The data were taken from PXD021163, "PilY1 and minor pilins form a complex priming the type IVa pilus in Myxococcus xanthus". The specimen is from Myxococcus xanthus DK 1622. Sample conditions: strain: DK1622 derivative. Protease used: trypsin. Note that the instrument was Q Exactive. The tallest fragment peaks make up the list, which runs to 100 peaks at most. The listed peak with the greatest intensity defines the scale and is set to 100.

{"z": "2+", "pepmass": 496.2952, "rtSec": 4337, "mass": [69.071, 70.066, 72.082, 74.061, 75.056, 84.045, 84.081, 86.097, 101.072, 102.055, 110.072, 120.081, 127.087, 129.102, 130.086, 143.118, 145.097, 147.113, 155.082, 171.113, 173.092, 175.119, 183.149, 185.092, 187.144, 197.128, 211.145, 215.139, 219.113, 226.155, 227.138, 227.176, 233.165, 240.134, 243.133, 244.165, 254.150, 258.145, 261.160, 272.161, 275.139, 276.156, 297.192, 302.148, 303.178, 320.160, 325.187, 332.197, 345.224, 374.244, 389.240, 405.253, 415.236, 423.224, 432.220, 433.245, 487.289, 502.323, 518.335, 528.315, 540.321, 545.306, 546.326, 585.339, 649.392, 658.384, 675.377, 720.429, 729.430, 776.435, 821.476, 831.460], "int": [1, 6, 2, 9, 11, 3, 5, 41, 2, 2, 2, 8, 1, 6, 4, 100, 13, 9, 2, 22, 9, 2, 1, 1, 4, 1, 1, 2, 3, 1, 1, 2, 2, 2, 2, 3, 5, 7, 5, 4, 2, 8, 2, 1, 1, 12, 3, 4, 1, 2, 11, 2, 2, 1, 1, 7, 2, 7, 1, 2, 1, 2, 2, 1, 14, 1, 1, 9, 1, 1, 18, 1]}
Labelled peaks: {"147.113": "y1 +K", "276.156": "y2 +E", "389.240": "y3 +L", "502.323": "y4 +L", "649.392": "y5 +F", "720.429": "y6 +A", "821.476": "y7 +T", "171.113": "b2 +GI", "272.161": "b3 +T", "129.102": "y1-H2O", "130.086": "y1-NH3", "258.145": "y2-H2O", "254.150": "b3-H2O", "325.187": "b4-H2O", "585.339": "b6-H2O", "143.118": "a2", "244.165": "a3", "487.289": "precursor-H2O++", "145.097": "internal TA-CO", "155.082": "internal TA-H2O", "173.092": "internal TA", "187.144": "internal IT-CO", "197.128": "internal IT-H2O", "215.139": "internal IT", "219.113": "internal AF", "227.176": "internal LL", "233.165": "internal FL-CO", "243.133": "internal LE", "261.160": "internal FL", "302.148": "internal TAF-H2O", "320.160": "internal TAF", "332.197": "internal AFL", "374.244": "internal FLL", "433.245": "internal ITAF", "74.061": "immonium T", "84.045": "immonium E-H2O", "84.081": "immonium K-NH3", "86.097": "immonium L/I", "102.055": "immonium E", "120.081": "immonium F"}
Ranked matches:
1) GITAFLLEK [99%]
Modified residues: none; Share of listed intensity explained: 86%; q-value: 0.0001; Observed mass: 990.576 Da; Order not fixed by the main ion series: G1-I2